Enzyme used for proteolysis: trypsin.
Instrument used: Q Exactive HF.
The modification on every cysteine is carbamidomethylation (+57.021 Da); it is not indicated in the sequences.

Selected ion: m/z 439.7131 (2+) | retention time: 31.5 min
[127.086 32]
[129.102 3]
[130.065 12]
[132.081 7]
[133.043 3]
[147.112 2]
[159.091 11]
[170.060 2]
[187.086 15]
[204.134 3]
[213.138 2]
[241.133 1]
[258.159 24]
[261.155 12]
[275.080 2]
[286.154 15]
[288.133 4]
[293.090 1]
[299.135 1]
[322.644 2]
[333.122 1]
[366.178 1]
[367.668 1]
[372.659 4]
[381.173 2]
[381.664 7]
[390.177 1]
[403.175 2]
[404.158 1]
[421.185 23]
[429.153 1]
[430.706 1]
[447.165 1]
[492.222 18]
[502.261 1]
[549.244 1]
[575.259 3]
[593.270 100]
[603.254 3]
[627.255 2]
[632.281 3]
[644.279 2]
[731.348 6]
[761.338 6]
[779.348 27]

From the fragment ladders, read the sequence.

The 2+ precursor at m/z 439.7131 corresponds to a neutral mass of 877.412 Da.

y fragments, read from the C-terminus, starting with one water and one proton (19.018):
y1 147.112: +128.094 = K
y2 204.134: +57.022 = G
y3 261.155: +57.021 = G
y4 421.185: +160.030 = C(+57.02)
y5 492.222: +71.037 = A
y6 593.270: +101.048 = T
y7 779.348: +186.078 = W
Interval from the last y ion to the full peptide (MH+): 99.07 = V

The match is the peptide VWTACGGK. Its calculated mass is 877.412 Da.

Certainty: high, 99%
Fragment ions:
593.270: y6
779.348: y7
258.159: a2
421.185: y4
492.222: y5
286.154: b2
261.155: y3
159.091: Imm-W
381.664: y7-17^2
761.338: y7-18
288.133: y6-18^2
129.102: y1-18
204.134: y2
133.043: Imm-C(cam)
575.259: y6-18
403.175: y4-18
275.080: int. CGG
147.112: y1
381.173: y7-18^2
404.158: y4-17
430.706: p-18^2
333.122: int. TAC
390.177: y7^2